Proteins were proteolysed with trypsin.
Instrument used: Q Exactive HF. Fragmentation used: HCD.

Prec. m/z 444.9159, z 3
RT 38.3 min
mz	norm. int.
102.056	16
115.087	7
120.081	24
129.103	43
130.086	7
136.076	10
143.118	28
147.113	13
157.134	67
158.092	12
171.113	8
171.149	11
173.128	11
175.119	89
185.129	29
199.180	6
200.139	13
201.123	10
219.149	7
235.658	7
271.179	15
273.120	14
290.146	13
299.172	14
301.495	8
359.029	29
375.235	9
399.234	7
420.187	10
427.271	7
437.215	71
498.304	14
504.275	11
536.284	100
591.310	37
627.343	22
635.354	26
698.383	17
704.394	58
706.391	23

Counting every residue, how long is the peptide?
The peptide has 13 residues.

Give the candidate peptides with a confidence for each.
AKAAGVEAVVFDR [confident, 99%]

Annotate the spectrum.
imm. E 102.056, imm. F 120.081, internal AV-CO 143.118, y1-NH3 158.092, internal AV 171.113, y1 175.119, b2 200.139, b3 271.179, y2-NH3 273.120, y2 290.146, internal AAGV 299.172, b5 399.234, y3-NH3 420.187, y3 437.215, b6 498.304, y4 536.284, b7 627.343, y5 635.354, b8 698.383, y6 706.391

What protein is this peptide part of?
Large ribosomal subunit protein uL18 (rplR, A0ABY6IA56), residues 92 to 104.